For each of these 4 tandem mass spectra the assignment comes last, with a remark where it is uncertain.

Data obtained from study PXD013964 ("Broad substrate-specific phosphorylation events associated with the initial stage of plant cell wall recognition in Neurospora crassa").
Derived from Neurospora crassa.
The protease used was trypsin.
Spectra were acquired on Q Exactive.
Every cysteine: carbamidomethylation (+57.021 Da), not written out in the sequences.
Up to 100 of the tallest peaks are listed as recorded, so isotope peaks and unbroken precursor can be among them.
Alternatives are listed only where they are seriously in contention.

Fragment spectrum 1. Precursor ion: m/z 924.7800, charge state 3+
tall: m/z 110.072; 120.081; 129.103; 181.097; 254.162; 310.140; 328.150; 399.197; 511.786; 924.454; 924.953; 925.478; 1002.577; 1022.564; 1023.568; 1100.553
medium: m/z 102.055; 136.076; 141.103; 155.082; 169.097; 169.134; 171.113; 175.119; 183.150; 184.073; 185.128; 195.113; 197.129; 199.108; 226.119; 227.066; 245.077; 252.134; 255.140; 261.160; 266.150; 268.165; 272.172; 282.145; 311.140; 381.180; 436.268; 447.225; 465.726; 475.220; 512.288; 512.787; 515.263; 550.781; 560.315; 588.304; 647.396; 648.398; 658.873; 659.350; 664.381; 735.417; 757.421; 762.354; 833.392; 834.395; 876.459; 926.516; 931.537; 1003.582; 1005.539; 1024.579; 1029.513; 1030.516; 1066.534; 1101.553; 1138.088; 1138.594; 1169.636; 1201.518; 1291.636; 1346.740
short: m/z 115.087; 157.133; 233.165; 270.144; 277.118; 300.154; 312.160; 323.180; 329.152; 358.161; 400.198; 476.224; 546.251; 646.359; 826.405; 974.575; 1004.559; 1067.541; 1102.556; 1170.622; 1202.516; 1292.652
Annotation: 175.119 -> y1, 757.421 -> y7, 1022.564 -> y10, 511.786 -> y10++, 1169.636 -> y11, 1138.088 -> y22++, 1004.559 -> y10-H2O, 1005.539 -> y10-NH3, 399.197 -> b5-H3PO4, 826.405 -> b17-H3PO4++, 252.134 -> internal APT-H2O, 266.150 -> internal PPA, 270.144 -> internal APT, 282.145 -> internal PPS, 300.154 -> internal PTT, 110.072 -> immonium H, 120.081 -> immonium F, 400.198 -> b5-H3PO4 13C, 512.288 -> y10++ 13C, 512.787 -> y10++ 13C2, 1023.568 -> y10 13C, 1024.579 -> y10 13C2, 1138.594 -> y22++ 13C
Proposed peptides:
#1 SGKGS[+79.9663]PPSSVSPVSMHFPPAPTTPVSR selected as M+1 (65%)
#2 S[+79.9663]GKGSPPSSVSPVSMHFPPAPTTPVSR selected as M+1 (10%)
#3 SGKGSPPSSVS[+79.9663]PVSMHFPPAPTTPVSR selected as M+1 (5%)
Same sequence; the site is what is uncertain.

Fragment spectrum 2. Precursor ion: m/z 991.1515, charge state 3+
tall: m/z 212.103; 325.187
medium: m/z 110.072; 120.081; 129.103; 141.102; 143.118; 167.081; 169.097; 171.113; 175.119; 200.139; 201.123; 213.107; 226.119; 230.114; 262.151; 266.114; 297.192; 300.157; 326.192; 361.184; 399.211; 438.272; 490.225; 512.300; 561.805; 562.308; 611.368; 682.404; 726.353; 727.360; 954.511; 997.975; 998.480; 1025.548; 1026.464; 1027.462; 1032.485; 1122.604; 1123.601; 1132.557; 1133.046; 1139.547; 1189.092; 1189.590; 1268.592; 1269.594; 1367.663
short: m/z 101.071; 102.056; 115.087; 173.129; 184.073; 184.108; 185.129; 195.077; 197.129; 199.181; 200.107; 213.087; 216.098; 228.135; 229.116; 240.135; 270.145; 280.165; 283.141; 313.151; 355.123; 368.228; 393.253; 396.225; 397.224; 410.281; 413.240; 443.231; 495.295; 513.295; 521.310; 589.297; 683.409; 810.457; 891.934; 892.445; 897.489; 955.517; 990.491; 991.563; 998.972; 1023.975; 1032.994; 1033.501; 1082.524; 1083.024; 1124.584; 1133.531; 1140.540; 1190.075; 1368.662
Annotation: 175.119 -> y1, 361.184 -> y3, 490.225 -> y4, 589.297 -> y5, 726.353 -> y6, 1026.464 -> y9, 1139.547 -> y10, 1268.592 -> y11, 1367.663 -> y12, 891.934 -> y16++, 997.975 -> y18++, 171.113 -> b2, 495.295 -> b5, 1032.485 -> y19-H3PO4++, 1132.557 -> y21-H3PO4++, 1189.092 -> y22-H3PO4++, 143.118 -> a2, 283.141 -> internal APN, 300.157 -> internal ELG, 325.187 -> internal PNI, 396.225 -> internal APNI, 438.272 -> internal PNII, 101.071 -> immonium Q, 102.056 -> immonium E, 110.072 -> immonium H, 326.192 -> internal PNI 13C, 727.360 -> y6 13C, 998.480 -> y18++ 13C, 1027.462 -> y9 13C, 1032.994 -> y19-H3PO4++ 13C, 1033.501 -> y19-H3PO4++ 13C2, 1189.590 -> y22-H3PO4++ 13C, 1269.594 -> y11 13C, 1368.662 -> y12 13C
Proposed peptides:
#1 VAPNIITVS[+79.9663]PDSEAKVELGQDHVEGER selected as M+2 (99%)

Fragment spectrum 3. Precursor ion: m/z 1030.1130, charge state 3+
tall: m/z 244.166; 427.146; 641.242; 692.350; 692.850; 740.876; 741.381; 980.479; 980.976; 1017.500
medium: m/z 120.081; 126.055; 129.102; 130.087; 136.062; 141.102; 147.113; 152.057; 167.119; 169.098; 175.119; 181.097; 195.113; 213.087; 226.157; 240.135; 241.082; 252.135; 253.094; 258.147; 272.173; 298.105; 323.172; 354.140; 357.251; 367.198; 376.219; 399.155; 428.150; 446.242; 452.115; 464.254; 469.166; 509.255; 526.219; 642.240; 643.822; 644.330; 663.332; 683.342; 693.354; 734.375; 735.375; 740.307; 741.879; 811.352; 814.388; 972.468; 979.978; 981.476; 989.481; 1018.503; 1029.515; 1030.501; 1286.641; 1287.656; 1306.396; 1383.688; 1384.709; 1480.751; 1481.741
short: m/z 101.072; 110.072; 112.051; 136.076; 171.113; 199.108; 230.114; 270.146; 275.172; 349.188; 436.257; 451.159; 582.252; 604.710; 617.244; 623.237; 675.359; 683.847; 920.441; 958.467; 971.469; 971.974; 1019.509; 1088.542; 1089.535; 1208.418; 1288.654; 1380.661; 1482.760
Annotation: 147.113 -> y1, 275.172 -> y2, 376.219 -> y3, 663.332 -> y6, 734.375 -> y7, 920.441 -> y8, 1017.500 -> y9, 509.255 -> y9++, 1088.542 -> y10, 1286.641 -> y12, 643.822 -> y12++, 1383.688 -> y13, 692.350 -> y13++, 1480.751 -> y14, 740.876 -> y14++, 129.102 -> y1-H2O, 130.087 -> y1-NH3, 258.147 -> y2-NH3, 683.342 -> y13-H2O++, 452.115 -> b5-H3PO4, 1306.396 -> b13-H2O, 230.114 -> internal AGT, 252.135 -> internal PTA-H2O, 270.146 -> internal PTA, 367.198 -> internal PPTA, 464.254 -> internal PPPTA, 617.244 -> internal PDTTSD, 101.072 -> immonium Q, 683.847 -> y13-H2O++ 13C, 692.850 -> y13++ 13C, 693.354 -> y13++ 13C2, 735.375 -> y7 13C, 741.381 -> y14++ 13C, 741.879 -> y14++ 13C2, 1018.503 -> y9 13C, 1019.509 -> y9 13C2
Proposed peptides:
#1 S[+79.9663]GSGT[+79.9663]PDTTSDASVLAPPPTAPWAGTETQK selected as M+1 (25%)
#2 SGS[+79.9663]GT[+79.9663]PDTTSDASVLAPPPTAPWAGTETQK selected as M+1 (15%)
#3 SGSGT[+79.9663]PDTTS[+79.9663]DASVLAPPPTAPWAGTETQK selected as M+1 (5%)
#4 SGSGT[+79.9663]PDTTSDAS[+79.9663]VLAPPPTAPWAGTETQK selected as M+1 (5%)
Same sequence; the site is what is uncertain.

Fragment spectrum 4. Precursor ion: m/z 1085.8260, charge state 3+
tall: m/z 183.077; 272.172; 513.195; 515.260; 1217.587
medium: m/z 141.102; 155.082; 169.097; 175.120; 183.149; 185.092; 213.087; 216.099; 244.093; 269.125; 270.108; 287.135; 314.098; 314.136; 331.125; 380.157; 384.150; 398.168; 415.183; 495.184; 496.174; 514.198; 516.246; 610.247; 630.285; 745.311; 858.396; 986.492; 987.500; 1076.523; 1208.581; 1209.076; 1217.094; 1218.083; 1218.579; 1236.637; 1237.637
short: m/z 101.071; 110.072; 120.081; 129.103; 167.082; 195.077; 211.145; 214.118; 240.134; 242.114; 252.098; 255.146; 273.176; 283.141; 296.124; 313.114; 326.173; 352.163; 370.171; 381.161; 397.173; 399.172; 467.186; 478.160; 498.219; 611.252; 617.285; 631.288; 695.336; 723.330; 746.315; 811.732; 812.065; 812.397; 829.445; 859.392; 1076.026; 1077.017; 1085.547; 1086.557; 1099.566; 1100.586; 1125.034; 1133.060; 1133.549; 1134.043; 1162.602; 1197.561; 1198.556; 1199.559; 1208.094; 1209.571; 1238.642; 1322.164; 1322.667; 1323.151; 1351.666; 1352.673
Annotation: 175.120 -> y1, 272.172 -> y2, 515.260 -> b5, 255.146 -> y2-NH3, 101.071 -> immonium Q, 110.072 -> immonium H, 273.176 -> y2 13C
Proposed peptides:
#1 GDSVRSGHDRGLGVNT[+79.9663]QENVHPQM[+15.9949]ADQPR selected as M+2 (20%)
#2 GDS[+79.9663]VRSGHDRGLGVNTQENVHPQM[+15.9949]ADQPR selected as M+2 (5%)
#3 GDSVRS[+79.9663]GHDRGLGVNTQENVHPQM[+15.9949]ADQPR selected as M+2 (5%)
Same sequence; the site is what is uncertain.